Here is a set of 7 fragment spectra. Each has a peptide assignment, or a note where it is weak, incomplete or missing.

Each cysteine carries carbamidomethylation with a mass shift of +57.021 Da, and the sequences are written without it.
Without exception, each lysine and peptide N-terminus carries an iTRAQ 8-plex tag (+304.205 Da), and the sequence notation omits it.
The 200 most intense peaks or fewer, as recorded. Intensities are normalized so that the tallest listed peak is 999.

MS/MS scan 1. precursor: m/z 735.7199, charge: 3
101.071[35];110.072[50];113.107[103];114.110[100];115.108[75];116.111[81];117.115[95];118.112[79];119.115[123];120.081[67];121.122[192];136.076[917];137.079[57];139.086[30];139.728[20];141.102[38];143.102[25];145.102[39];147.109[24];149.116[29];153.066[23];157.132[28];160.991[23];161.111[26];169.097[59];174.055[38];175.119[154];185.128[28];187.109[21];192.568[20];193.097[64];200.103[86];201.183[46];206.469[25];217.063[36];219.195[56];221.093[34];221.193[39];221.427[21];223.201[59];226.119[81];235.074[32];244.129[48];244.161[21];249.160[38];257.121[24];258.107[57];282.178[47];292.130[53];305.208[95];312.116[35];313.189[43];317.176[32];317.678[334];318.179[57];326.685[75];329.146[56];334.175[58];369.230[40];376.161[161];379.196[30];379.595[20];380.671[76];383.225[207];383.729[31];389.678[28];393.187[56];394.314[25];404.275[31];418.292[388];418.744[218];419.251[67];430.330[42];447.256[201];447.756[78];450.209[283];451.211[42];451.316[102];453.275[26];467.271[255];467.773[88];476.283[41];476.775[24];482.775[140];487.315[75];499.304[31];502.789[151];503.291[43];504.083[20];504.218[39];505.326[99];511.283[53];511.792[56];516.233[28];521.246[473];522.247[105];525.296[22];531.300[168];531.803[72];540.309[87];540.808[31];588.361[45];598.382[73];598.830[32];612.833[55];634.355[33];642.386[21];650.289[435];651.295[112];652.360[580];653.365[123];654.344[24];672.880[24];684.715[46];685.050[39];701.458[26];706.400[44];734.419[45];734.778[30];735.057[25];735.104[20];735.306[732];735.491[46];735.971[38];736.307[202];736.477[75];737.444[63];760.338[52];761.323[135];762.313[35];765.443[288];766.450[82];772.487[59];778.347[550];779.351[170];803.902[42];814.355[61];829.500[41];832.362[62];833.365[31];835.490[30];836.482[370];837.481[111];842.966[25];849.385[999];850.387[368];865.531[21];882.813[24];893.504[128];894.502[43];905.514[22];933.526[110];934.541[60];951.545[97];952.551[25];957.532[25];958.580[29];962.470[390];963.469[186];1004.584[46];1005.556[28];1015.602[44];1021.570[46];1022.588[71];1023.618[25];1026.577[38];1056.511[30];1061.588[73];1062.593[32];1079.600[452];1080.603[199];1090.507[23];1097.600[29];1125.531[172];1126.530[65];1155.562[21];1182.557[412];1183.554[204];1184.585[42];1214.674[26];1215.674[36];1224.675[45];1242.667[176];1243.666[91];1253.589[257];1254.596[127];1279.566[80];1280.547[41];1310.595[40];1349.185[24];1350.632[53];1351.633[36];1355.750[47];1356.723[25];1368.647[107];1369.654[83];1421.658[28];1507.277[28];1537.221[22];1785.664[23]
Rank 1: GGFGLCM[Oxidation]TGPAAENAK (more likely than not, 75%)
Matched peaks:
836.482,y5
765.443,y4
418.744,y5^2
383.225,y4^2
121.122,reporter ion
531.300,y8^2
502.789,y7^2
119.115,reporter ion
837.481,y5 13C
113.107,reporter ion
451.316,y1
114.110,reporter ion
505.326,y2-NH3
117.115,reporter ion
766.450,y4 13C
116.111,reporter ion
118.112,reporter ion
115.108,reporter ion
1061.588,y8
531.803,y8^2 13C
503.291,y7^2 13C
1062.593,y8 13C
383.729,y4^2 13C

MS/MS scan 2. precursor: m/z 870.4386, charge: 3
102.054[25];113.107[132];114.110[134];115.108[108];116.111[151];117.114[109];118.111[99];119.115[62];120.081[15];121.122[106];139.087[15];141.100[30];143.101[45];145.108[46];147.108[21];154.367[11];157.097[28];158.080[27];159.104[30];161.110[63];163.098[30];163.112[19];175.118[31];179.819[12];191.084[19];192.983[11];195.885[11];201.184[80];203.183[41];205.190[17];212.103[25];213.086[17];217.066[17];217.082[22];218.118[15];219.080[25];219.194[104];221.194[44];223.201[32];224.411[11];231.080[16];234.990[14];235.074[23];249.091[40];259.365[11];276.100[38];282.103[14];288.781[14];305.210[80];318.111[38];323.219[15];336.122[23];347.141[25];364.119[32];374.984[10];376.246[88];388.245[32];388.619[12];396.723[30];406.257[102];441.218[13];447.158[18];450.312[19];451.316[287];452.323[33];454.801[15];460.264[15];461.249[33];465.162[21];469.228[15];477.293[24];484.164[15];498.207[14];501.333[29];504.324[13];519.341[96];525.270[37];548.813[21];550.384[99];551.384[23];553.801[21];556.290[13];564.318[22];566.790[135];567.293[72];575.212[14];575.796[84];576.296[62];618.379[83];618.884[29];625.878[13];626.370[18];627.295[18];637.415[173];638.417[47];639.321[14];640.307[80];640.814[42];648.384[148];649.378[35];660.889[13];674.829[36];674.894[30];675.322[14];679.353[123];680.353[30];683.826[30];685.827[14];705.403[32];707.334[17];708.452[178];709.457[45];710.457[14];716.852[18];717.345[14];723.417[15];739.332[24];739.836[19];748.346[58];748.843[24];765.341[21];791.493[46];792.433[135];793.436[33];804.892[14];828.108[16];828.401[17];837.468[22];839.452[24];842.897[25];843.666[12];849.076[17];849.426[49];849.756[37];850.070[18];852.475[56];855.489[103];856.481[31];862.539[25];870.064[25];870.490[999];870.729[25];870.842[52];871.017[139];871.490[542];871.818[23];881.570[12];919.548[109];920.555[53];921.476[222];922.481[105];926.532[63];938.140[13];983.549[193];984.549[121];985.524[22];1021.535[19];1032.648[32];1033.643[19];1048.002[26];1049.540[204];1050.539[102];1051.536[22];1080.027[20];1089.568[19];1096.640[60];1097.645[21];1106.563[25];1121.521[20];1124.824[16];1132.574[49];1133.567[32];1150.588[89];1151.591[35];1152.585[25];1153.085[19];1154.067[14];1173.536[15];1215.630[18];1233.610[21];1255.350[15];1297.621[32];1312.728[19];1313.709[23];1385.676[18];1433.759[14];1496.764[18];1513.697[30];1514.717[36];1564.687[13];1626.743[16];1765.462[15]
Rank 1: ATSDLEQTM[Oxidation]SELGAM[Oxidation]ASVK (highly likely, 90%)
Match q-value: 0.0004
Protein's organism: Phaeodactylum tricornutum
Stretches of unproven order: S10-E11
Matched peaks:
451.316,y1
921.476,b6
1049.540,b7
983.549,y7
708.452,y4
637.415,y3
116.111,reporter ion
792.433,b5
114.110,reporter ion
113.107,reporter ion
679.353,b4
984.549,y7 13C
117.114,reporter ion
919.548,y7-CH4SO
115.108,reporter ion
121.122,reporter ion
922.481,b6 13C
855.489,y5
1050.539,b7 13C
118.111,reporter ion
550.384,y2
1150.588,b8
376.246,b1
305.210,intact tag
926.532,y6
119.115,reporter ion
1096.640,y8
920.555,y7-CH4SO 13C
1132.574,b8-H2O
638.417,y3 13C
791.493,y5-CH4SO
709.457,y4 13C
249.091,internal TM[Oxidation]
276.100,internal GAM[Oxidation]
318.111,internal TM[Oxidation]S-H2O
1151.591,b8 13C
452.323,y1 13C
793.436,b5 13C
1297.621,b9
680.353,b4 13C
1513.697,b11
102.054,imm(E)
219.080,internal AM[Oxidation]
1152.585,b8 13C2
477.293,b2
235.074,internal M[Oxidation]S
551.384,y2 13C
336.122,internal TM[Oxidation]S
837.468,y5-H2O
217.082,internal SE
564.318,b3
1051.536,b7 13C2
1097.645,y8 13C
465.162,internal TM[Oxidation]SE
548.813,y8^2
1021.535,a7
191.084,internal AM[Oxidation]-CO
1312.728,y10
231.080,internal TM[Oxidation]-H2O
710.457,y4 13C2

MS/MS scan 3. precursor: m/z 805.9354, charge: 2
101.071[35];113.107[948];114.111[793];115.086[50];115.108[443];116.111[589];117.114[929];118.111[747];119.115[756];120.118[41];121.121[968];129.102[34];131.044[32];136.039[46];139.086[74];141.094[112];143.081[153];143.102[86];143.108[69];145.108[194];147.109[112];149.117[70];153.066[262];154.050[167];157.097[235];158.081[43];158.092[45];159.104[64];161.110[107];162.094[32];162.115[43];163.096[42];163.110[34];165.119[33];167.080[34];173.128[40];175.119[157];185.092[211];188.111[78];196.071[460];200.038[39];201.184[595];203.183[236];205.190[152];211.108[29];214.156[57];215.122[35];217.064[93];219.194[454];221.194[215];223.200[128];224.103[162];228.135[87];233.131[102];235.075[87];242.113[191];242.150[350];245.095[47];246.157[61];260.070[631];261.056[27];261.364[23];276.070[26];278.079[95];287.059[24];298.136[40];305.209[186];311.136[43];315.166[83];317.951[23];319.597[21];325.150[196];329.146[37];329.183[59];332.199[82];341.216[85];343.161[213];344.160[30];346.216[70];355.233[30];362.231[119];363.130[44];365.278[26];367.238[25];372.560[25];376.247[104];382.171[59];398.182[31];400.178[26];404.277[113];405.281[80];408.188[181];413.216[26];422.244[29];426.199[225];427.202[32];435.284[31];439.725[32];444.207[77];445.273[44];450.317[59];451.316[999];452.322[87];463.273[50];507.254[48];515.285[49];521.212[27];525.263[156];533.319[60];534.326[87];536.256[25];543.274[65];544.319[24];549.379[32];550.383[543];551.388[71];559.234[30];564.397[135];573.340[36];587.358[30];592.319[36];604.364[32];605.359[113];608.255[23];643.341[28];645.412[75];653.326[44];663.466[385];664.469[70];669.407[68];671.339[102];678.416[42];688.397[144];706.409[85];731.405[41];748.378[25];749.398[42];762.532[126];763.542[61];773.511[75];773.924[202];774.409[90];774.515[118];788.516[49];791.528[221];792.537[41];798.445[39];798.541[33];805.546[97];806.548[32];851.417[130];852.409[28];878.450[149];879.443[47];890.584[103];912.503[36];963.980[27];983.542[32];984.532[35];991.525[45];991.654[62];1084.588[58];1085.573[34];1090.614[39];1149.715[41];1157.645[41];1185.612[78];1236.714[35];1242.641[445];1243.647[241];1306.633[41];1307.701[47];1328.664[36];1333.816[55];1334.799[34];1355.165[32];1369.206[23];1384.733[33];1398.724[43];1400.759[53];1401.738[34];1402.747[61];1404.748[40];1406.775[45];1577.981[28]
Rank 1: GTTANEIVQM[Oxidation]AR (highly likely, 90%)
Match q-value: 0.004
Protein's organism: Phaeodactylum tricornutum
Stretches of unproven order: T3-N5, Q9-M10
Matched peaks:
121.121,reporter ion
113.107,reporter ion
117.114,reporter ion
114.111,reporter ion
119.115,reporter ion
118.111,reporter ion
116.111,reporter ion
115.108,reporter ion
773.924,parent-CH4SO^2
305.209,intact tag
175.119,y1
878.450,b6
362.231,b1
1185.612,y11-CH4SO
246.157,y2
463.273,b2
158.092,y1-NH3
991.525,b7
445.273,b2-H2O
749.398,b5
731.405,b5-H2O
120.118,reporter ion
798.445,y7-CH4SO
1090.614,b8
101.071,imm(Q)
435.284,a2

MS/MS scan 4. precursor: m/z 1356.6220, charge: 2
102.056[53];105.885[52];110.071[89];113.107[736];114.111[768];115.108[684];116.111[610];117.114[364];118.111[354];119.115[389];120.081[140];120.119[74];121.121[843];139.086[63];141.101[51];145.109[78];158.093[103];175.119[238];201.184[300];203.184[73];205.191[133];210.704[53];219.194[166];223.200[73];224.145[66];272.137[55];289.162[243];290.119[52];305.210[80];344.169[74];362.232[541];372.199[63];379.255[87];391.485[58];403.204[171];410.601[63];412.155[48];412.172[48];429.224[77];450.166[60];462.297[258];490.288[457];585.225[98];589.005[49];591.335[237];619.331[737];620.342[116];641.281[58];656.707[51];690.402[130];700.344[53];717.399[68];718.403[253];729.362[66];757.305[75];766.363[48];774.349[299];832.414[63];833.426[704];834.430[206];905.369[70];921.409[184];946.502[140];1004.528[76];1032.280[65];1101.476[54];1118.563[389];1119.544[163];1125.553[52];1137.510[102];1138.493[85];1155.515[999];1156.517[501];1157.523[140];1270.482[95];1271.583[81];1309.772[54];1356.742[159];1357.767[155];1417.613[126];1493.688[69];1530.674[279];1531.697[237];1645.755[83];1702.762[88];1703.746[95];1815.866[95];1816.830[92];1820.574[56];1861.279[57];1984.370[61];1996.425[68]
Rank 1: GQEVDLGDIFDSFFGGGSSGM[Oxidation]GGR (highly likely, 90%)
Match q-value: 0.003
Protein's organism: Phaeodactylum tricornutum
Stretches of unproven order: G7-D8, I9-M21
Matched peaks:
1155.515,y13-CH4SO
121.121,reporter ion
114.111,reporter ion
619.331,b3
113.107,reporter ion
833.426,b5
115.108,reporter ion
116.111,reporter ion
362.232,b1
1156.517,y13-CH4SO 13C
490.288,b2
1118.563,b8
119.115,reporter ion
117.114,reporter ion
118.111,reporter ion
774.349,y10-CH4SO
462.297,a2
718.403,b4
289.162,y3
175.119,y1
591.335,a3
834.430,b5 13C
921.409,y11-CH4SO
1157.523,y13-CH4SO 13C2
946.502,b6
690.402,a4
1417.613,y15-CH4SO
158.093,y1-NH3
305.210,intact tag
120.119,reporter ion
372.199,y4-CH4SO
272.137,y3-NH3
102.056,imm(E)

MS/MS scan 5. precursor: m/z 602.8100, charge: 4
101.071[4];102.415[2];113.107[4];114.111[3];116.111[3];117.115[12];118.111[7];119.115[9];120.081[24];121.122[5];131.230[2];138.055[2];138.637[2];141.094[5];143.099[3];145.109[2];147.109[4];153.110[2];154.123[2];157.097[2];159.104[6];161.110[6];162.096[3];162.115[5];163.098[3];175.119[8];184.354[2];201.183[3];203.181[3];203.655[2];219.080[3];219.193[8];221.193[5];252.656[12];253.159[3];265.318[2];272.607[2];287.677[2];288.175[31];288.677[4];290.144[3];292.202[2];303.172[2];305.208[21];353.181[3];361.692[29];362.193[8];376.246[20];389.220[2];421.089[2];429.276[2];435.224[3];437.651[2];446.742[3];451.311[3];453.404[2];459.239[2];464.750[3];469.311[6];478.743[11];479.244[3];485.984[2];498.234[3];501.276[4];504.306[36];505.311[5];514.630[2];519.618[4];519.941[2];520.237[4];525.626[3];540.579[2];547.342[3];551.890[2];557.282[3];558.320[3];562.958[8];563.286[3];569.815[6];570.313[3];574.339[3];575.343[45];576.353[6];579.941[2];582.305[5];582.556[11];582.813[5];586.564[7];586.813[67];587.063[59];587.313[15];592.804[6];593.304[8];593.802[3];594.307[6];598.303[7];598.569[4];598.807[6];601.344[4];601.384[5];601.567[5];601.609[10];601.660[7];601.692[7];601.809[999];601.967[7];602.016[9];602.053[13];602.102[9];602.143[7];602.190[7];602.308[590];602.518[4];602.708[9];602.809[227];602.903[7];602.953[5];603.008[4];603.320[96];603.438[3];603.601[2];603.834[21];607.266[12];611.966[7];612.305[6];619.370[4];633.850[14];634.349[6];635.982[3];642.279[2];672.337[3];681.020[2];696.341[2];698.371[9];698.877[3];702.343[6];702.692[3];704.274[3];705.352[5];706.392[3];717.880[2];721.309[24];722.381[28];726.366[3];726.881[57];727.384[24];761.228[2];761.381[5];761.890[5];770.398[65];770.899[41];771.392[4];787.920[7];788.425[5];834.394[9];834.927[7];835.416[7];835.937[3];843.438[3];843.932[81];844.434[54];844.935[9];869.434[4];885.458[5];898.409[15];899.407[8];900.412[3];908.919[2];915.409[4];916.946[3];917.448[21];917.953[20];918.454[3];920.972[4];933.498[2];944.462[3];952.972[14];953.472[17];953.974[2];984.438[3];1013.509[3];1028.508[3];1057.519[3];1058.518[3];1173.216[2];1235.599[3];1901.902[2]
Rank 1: AQAM[Oxidation]FSGEKINSTEDR (almost certain, 99%)
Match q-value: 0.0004
Stretches of unproven order: T13-E14
Matched peaks:
602.809,parent^4
843.932,y12^2
586.813,parent-CH4SO^4
770.398,y11^2
587.063,parent-CH4SO^4 13C
726.881,y10^2
844.434,y12^2 13C
575.343,b3
770.899,y11^2 13C
504.306,b2
722.381,b4
727.384,y10^2 13C
721.309,y6
917.448,y13^2
917.953,y13^2 13C
376.246,b1
953.472,y14^2 13C
587.313,parent-CH4SO^4 13C2
633.850,y8^2
952.972,y14^2
117.115,reporter ion
607.266,y5
834.394,y7
844.935,y12^2 13C2
698.371,y9^2
119.115,reporter ion
175.119,y1
562.958,y12^3
787.920,b9^2
835.416,y12-NH3^2
598.303,parent-H2O^4
834.927,y12-H2O^2
611.966,y13^3
118.111,reporter ion
612.305,y13^3 13C
634.349,y8^2 13C
121.122,reporter ion
705.352,b4-NH3
505.311,b2 13C
761.890,y11-NH3^2
788.425,b9^2 13C
761.381,y11-H2O^2
920.972,y14-CH4SO^2
101.071,imm(Q)
520.237,y4
113.107,reporter ion
619.370,internal GEK
698.877,y9^2 13C
290.144,y2
219.080,internal AM[Oxidation]
1013.509,b7
704.274,y6-NH3
944.462,y14-NH3^2
114.111,reporter ion
116.111,reporter ion
547.342,a3
918.454,y13^2 13C2
558.320,b3-NH3
953.974,y14^2 13C2
717.880,y10-H2O^2

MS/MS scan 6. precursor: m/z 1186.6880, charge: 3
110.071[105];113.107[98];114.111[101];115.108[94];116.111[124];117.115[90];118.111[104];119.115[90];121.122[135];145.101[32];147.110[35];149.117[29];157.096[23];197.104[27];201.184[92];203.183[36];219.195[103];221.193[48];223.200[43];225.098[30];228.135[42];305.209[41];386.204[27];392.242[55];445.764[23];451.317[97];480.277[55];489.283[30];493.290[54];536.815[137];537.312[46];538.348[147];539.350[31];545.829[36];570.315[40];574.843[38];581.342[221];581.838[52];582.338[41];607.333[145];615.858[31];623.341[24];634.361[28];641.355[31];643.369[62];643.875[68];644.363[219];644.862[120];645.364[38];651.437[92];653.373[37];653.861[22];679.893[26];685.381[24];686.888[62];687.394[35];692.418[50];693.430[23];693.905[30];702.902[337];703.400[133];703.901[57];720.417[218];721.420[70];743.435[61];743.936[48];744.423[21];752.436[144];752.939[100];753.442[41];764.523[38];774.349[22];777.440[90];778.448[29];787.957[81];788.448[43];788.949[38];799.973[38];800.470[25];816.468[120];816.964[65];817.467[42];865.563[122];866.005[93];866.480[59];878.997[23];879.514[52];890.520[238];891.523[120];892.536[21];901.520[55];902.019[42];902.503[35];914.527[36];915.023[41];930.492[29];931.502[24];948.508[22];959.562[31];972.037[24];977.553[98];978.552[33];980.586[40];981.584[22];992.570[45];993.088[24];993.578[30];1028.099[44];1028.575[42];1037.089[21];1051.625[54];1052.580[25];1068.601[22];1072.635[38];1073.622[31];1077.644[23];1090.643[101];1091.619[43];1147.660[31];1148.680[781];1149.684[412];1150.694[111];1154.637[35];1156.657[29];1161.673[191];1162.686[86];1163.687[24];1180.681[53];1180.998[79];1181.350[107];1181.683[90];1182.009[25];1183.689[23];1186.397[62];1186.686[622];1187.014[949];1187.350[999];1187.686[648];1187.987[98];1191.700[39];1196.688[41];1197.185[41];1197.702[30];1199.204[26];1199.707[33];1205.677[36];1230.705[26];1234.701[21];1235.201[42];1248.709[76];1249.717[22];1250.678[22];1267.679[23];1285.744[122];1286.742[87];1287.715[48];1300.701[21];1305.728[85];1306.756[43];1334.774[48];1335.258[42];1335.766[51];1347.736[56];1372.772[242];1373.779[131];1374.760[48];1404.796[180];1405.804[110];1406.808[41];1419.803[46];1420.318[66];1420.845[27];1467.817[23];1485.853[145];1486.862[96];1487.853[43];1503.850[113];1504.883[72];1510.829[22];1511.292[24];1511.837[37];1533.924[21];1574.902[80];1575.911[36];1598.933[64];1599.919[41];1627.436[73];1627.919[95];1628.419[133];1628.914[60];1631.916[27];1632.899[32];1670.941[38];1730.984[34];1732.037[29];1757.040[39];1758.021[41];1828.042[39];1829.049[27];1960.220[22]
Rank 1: STNIGISLASGVVAGVASAIISHPADTLLSK (almost certain, 99%)
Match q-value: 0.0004
Protein's organism: Phaeodactylum tricornutum
Stretches of unproven order: S18-A19
Matched peaks:
1187.350,parent^3 13C2
1187.014,parent^3 13C
1148.680,y8
1187.686,parent^3 13C3
1186.686,parent^3
1149.684,y8 13C
1372.772,y10
890.520,b6
720.417,b4
1161.673,b9
1404.796,b12
538.348,y2
607.333,b3
1485.853,y11
121.122,reporter ion
1373.779,y10 13C
116.111,reporter ion
865.563,y5
1285.744,y9
891.523,b6 13C
1503.850,b13
1150.694,y8 13C2
1405.804,b12 13C
110.071,imm(H)
118.111,reporter ion
1090.643,b8
114.111,reporter ion
977.553,b7
113.107,reporter ion
451.317,y1
1486.862,y11 13C
115.108,reporter ion
651.437,y3
119.115,reporter ion
117.115,reporter ion
777.440,b5
1286.742,y9 13C
1162.686,b9 13C
1305.728,b11
1574.902,b14
1180.998,parent-NH3^3
1248.709,b10
721.420,b4 13C
643.875,y9^2 13C
1598.933,y12
643.369,y9^2
686.888,y10^2
743.435,y11^2
392.242,b1
1051.625,y7
493.290,b2
1180.681,parent-H2O^3
692.418,a4
1334.774,y25^2
743.936,y11^2 13C
1287.715,b11-H2O
1419.803,y27^2
992.570,y17^2
1028.099,y18^2
1487.853,y11 13C2
1235.201,y23^2 13C
228.135,internal NI
1196.688,b23-H2O^2
915.023,y15^2 13C
1197.185,b23-H2O^2 13C
1406.808,b12 13C2
305.209,intact tag
980.586,y6
1828.042,y15
574.843,y8^2
1072.635,b8-H2O
799.973,y12^2
764.523,y4
914.527,y15^2
1575.911,b14 13C
1205.677,b23^2
687.394,y10^2 13C
1730.984,b16
978.552,b7 13C
539.350,y2 13C
1073.622,b8-NH3
225.098,internal SH
778.448,b5 13C
634.361,y9-H2O^2
197.104,internal SH-CO
1631.916,b15
386.204,internal TNIG
1829.049,y15 13C
1230.705,b10-H2O
800.470,y12^2 13C
1163.687,b9 13C2
878.997,y14^2
157.096,internal GV
1249.717,b10 13C
981.584,y6 13C
1510.829,b29^2
1234.701,y23^2

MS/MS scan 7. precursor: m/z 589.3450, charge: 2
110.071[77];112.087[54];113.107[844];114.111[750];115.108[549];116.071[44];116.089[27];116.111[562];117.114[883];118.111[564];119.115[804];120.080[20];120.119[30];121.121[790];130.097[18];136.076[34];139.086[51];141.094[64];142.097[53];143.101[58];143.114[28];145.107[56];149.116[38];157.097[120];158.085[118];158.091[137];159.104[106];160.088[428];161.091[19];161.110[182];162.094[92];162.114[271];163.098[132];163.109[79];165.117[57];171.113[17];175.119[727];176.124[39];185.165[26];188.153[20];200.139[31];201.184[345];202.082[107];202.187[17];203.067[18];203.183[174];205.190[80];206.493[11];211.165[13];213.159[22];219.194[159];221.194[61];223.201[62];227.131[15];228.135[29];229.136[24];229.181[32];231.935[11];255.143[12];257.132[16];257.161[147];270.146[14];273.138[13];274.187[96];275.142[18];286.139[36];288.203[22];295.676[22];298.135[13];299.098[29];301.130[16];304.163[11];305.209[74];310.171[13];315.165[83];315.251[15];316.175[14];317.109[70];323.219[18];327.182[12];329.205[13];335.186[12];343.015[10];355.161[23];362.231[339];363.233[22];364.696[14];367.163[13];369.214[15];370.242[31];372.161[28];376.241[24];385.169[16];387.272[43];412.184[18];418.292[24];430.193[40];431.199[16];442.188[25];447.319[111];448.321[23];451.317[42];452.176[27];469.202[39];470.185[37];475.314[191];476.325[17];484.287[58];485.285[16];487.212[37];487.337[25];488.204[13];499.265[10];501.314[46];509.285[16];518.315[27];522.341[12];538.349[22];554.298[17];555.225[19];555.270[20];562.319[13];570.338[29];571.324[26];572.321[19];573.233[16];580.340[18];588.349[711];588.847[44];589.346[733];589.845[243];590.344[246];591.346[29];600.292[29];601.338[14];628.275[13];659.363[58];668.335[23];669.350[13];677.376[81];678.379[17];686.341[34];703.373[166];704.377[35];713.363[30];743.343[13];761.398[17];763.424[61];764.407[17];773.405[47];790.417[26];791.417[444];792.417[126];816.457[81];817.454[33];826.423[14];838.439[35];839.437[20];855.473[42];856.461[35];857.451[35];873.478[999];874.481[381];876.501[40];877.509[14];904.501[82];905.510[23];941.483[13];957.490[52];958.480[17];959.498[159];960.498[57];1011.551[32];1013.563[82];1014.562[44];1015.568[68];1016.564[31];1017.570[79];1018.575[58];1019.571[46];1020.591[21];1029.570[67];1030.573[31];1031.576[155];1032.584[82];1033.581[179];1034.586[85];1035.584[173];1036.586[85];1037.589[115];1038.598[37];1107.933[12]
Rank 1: GIDSNIVR (almost certain, 99%)
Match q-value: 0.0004
Protein's organism: Phaeodactylum tricornutum
Stretches of unproven order: D3-S4
Matched peaks:
117.114,reporter ion
113.107,reporter ion
119.115,reporter ion
121.121,reporter ion
114.111,reporter ion
589.346,parent^2
175.119,y1
118.111,reporter ion
116.111,reporter ion
115.108,reporter ion
791.417,b5
362.231,b1
590.344,parent^2 13C2
589.845,parent^2 13C
475.314,b2
703.373,y6
257.161,y2-NH3
158.091,y1-NH3
792.417,b5 13C
447.319,a2
274.187,y2
315.165,internal SNI
904.501,b6
677.376,b4
816.457,y7
317.109,internal DSN
763.424,a5
484.287,y4-NH3
659.363,b4-H2O
112.087,imm(R-NH3)
773.405,b5-H2O
501.314,y4
387.272,y3
430.193,internal IDSN
176.124,y1 13C
704.377,y6 13C
686.341,y6-NH3
817.454,y7 13C
370.242,y3-NH3
120.119,reporter ion
299.098,internal DSN-H2O
570.338,y5-H2O
571.324,y5-NH3
448.321,a2 13C
905.510,b6 13C
363.233,b1 13C
580.340,parent-H2O^2
678.379,b4 13C
431.199,internal IDSN 13C

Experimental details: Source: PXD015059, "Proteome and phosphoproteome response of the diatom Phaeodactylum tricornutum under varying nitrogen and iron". Source organism: Phaeodactylum tricornutum. Peptides were generated by digestion with trypsin. Measurements were performed with LTQ Orbitrap Velos as the instrument.